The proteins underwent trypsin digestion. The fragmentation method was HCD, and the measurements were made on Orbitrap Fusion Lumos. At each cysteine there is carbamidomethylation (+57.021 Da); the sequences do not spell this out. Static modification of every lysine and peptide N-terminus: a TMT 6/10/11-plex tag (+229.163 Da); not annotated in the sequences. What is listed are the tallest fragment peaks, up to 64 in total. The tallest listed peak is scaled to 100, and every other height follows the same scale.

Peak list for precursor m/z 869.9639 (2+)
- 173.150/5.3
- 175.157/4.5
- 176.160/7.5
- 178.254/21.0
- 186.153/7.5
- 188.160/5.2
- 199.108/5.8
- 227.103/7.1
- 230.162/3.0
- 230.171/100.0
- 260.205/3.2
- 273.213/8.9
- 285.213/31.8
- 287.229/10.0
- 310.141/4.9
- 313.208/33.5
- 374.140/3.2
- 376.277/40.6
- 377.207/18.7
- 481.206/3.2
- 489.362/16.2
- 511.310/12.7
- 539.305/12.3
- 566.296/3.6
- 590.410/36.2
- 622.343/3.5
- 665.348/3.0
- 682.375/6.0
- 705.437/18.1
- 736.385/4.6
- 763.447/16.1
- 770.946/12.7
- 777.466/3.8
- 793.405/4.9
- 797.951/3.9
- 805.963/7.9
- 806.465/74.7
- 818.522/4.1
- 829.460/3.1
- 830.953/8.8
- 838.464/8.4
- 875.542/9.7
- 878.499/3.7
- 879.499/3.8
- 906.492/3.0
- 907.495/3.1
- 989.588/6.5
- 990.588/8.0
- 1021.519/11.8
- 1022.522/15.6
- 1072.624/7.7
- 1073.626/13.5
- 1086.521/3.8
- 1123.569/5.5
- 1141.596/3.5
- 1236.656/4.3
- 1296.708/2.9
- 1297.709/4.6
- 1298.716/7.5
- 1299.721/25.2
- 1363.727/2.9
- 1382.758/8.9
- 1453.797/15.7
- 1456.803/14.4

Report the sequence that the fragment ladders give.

Precursor m/z = 869.9639, charge = 2+, neutral mass = 1737.913 Da.

y-ion series, C-terminus onward, starting at 19.018 (water plus a proton):
y1 376.277: +357.259 = K(+229.16)
y2 489.362: +113.085 = L/I
y3 590.410: +101.048 = T
y4 705.437: +115.027 = D
y5 818.522: +113.085 = L/I
y6 875.542: +57.020 = G
y7 989.588: +114.046 = N
Spacing between the final y ion and MH+: 749.33 = an open gap

Together the steps give <gap 749.33>NGLDTLK, with each open stretch written as its mass. L is written for L/I.

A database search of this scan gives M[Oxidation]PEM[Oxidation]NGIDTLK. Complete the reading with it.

749.33: [TMT6plex]-M[Oxidation]PEM[Oxidation], 749.329 by calculation
Calculated mass 1737.905 Da; observed 1737.913 Da.

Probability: 0.99
Peak identities:
376.28  y1
489.36  y2
590.41  y3
705.44  y4
818.52  y5
875.54  y6
989.59  y7
377.21  b1
1072.62  y8-64
1298.72  y10-64
539.31  b3-64
230.17  whole tag
990.59  y7+i